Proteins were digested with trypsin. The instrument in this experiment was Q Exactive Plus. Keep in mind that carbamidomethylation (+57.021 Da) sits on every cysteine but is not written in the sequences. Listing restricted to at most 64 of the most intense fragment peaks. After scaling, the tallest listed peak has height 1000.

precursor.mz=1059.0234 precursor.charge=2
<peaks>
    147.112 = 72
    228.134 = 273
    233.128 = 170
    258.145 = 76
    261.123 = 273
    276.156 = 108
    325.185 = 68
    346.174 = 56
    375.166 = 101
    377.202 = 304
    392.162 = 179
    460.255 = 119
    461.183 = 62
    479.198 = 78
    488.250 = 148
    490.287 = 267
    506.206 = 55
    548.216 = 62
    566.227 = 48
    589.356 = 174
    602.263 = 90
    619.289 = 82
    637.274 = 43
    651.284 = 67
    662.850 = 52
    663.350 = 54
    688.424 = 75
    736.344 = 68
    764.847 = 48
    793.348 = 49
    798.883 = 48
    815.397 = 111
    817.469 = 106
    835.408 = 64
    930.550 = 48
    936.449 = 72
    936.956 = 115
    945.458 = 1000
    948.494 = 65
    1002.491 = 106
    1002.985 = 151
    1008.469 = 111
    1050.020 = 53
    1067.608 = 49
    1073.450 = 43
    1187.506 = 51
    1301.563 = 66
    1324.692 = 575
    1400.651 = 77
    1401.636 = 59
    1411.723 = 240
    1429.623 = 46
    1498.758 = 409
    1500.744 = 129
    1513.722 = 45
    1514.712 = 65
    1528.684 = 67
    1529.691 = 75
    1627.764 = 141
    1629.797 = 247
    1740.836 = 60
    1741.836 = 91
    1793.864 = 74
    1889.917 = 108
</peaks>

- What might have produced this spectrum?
  INPYMSSPCHIEVVLTEK
Est. probability: 0.99

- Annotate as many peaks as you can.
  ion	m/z
y1	147.112
b2	228.134
int PY-CO	233.128
y2-H2O	258.145
int PY	261.123
y2	276.156
b3	325.185
int NPY	375.166
y3	377.202
int PYM	392.162
a4	460.255
int PYMS	479.198
b4	488.250
y4	490.287
int NPYM	506.206
int PYMSS	566.227
y5	589.356
b5-NH3	602.263
b5	619.289
int PCHIE	637.274
y11++	662.850
y11++ 13C	663.350
y6	688.424
int PCHIEV	736.344
b13++	764.847
b7	793.348
y14++	815.397
y7	817.469
y8	930.550
y16-H2O++	936.449
y16-NH3++	936.956
y16++	945.458
y17++	1002.491
y17++ 13C	1002.985
precursor-H2O++	1050.020
y9	1067.608
b10	1187.506
y11	1324.692
a12	1401.636
y12	1411.723
b12	1429.623
y13	1498.758
b13	1528.684
b13 13C	1529.691
b14	1627.764
y14	1629.797
b15	1740.836
b15 13C	1741.836
y16	1889.917

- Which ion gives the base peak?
  You are looking at y16++ at m/z 945.458, which corresponds to the last 16 residues (PYMSSPCHIEVVLTEK), charge 2+.